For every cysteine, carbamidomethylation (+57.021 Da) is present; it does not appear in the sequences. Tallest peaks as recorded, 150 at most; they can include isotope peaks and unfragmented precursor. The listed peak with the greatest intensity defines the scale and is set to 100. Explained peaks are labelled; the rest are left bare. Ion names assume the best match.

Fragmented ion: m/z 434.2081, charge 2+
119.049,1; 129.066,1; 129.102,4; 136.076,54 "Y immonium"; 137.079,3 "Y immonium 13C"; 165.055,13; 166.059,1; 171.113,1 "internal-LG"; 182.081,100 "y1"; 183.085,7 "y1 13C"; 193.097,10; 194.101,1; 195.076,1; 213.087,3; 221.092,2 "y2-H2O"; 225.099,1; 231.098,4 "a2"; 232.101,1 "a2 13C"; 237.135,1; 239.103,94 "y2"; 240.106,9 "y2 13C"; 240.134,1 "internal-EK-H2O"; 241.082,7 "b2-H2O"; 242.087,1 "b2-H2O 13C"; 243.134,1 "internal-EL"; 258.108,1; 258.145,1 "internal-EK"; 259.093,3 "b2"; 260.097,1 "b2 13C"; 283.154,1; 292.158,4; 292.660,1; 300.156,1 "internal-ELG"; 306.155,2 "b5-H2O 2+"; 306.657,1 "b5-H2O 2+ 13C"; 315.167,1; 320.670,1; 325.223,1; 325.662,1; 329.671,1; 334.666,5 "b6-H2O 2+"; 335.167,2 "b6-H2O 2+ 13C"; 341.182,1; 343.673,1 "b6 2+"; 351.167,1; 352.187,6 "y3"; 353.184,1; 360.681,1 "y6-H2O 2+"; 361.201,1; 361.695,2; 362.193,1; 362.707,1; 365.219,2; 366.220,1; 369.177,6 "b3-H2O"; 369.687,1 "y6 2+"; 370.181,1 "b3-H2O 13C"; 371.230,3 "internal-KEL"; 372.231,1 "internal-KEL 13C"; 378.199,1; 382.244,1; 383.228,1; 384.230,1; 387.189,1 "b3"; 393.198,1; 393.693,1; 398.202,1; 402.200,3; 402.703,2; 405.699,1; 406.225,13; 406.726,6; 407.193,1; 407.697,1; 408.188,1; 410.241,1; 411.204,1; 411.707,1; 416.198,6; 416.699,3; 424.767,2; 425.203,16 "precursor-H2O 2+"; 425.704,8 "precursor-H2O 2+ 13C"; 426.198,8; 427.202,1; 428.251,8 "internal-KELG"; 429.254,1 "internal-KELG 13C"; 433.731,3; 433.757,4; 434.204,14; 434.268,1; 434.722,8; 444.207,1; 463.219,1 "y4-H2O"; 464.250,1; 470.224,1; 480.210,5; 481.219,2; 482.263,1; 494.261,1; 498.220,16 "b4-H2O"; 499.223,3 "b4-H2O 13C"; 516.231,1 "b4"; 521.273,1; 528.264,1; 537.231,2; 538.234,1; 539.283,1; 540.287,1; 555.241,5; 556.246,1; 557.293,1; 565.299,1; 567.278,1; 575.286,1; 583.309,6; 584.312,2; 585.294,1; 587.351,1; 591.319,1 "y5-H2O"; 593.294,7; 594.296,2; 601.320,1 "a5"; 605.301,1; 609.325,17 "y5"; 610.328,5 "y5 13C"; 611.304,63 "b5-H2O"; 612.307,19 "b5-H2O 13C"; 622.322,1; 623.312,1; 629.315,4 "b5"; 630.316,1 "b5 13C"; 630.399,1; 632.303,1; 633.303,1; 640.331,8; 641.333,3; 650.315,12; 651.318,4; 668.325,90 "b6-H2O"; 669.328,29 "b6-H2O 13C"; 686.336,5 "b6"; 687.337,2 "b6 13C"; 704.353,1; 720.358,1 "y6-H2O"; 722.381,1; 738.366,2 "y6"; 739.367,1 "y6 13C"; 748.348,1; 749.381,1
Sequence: EEKELGY
Estimated confidence: confident, 99%
Chemical formula: C38H58N8O15; Intensity explained: 75%; Backbone bonds with an ion: 6 of 6; Residues whose order the peaks leave open: none

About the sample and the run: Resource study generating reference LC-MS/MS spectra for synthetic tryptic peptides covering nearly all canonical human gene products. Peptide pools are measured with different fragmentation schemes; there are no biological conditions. The sample: run type: standard. Fragmentation = HCD. These are synthetic peptides, not a digest.